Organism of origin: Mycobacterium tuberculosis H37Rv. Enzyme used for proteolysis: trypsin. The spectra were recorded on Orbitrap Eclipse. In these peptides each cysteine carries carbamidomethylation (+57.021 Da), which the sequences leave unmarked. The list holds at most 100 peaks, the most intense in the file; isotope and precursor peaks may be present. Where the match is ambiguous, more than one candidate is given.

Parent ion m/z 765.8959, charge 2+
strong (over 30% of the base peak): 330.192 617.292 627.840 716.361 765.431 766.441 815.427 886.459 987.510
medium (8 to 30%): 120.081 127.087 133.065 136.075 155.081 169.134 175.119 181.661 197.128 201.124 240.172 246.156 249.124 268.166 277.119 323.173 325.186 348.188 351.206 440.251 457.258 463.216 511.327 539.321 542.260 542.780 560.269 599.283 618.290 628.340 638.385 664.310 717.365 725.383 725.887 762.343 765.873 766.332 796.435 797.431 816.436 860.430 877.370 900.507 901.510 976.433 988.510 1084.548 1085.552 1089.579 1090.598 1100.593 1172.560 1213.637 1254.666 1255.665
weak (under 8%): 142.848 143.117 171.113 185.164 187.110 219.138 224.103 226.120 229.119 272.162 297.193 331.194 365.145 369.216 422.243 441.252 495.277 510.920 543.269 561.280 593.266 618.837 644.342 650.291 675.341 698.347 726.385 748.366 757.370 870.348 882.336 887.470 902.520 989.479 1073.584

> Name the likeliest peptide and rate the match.
FEPGITAVVGPN[+0.9840]GSGK, firm, 99%

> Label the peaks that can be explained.
| m/z | ion |
|---|---|
| 348.188 | y(4) |
| 463.216 | y(5) |
| 560.269 | y(6) |
| 617.292 | y(7) |
| 886.459 | y(10) |
| 987.510 | y(11) |
| 1100.593 | y(12) |
| 1254.666 | y(14) |
| 627.840 | y(14)²⁺ |
| 277.119 | b(2) |
| 716.361 | b(7) |
| 815.427 | b(8) |
| 187.110 | y(2)-NH3 |
| 542.260 | y(6)-H2O |
| 599.283 | y(7)-H2O |
| 618.837 | y(14)-H2O²⁺ |
| 698.347 | b(7)-H2O |
| 249.124 | a(2) |
| 757.370 | precursor-NH3²⁺ |
| 268.166 | internal PGI |
| 272.162 | internal GIT |
| 369.216 | internal PGIT |
| 440.251 | internal PGITA |
| 539.321 | internal PGITAV |
| 120.081 | immonium F |
| 441.252 | internal PGITA isotope |
| 618.290 | y(7) isotope |
| 628.340 | y(14)²⁺ isotope |
| 717.365 | b(7) isotope |
| 816.436 | b(8) isotope |
| 887.470 | y(10) isotope |
| 988.510 | y(11) isotope |
| 1255.665 | y(14) isotope |

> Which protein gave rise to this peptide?
Chromosome partition protein Smc (smc, P9WGF3), residues 22 to 37.

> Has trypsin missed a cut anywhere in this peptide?
No, none.

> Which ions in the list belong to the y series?
y4, y5, y6, y7, y10, y11, y12 and y14.